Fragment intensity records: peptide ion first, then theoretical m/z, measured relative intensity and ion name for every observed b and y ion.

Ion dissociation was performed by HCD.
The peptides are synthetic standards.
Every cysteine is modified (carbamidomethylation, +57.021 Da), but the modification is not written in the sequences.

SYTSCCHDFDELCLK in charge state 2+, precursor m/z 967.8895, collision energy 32
(147.113, 75) y1;(251.103, 75) b2;(260.197, 64) y2;(352.150, 31) b3;(420.228, 100) y3;(533.312, 30) y4;(662.354, 51) y5;(701.737, 14) b11++;(748.802, 17) y11++;(777.381, 14) y6
(792.318, 63) y12++;(842.842, 63) y13++;(896.303, 28) b7;(924.450, 54) y7;(1011.329, 45) b8;(1039.476, 61) y8;(1176.535, 66) y9;(1273.425, 55) b10;(1336.566, 38) y10;(1402.467, 60) b11
(1515.552, 33) b12

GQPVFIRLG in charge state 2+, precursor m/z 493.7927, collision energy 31
(186.087, 32) b2;(283.140, 1) b3;(345.224, 4) y3;(401.253, 46) y7++;(456.277, 1) b8++;(458.309, 10) y4;(605.377, 68) y5;(704.445, 21) y6;(801.498, 100) y7

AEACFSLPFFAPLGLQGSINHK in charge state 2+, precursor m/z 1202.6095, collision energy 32
(147.113, 2) y1;(201.087, 16) b2;(272.124, 19) b3;(284.172, 6) y2;(398.215, 9) y3;(432.155, 17) b4;(511.299, 4) y4;(579.223, 10) b5;(582.330, 3) y11++;(598.331, 6) y5
(655.352, 21) y6;(666.255, 14) b6;(779.339, 8) b7;(783.411, 12) y7;(813.444, 10) y15++;(869.986, 3) y16++;(896.495, 7) y8;(953.516, 23) y9;(1023.460, 3) b9;(1066.600, 4) y10
(1163.653, 97) y11;(1234.690, 37) y12;(1381.759, 15) y13;(1528.827, 8) y14;(1625.880, 100) y15;(1738.964, 5) y16;(1825.996, 4) y17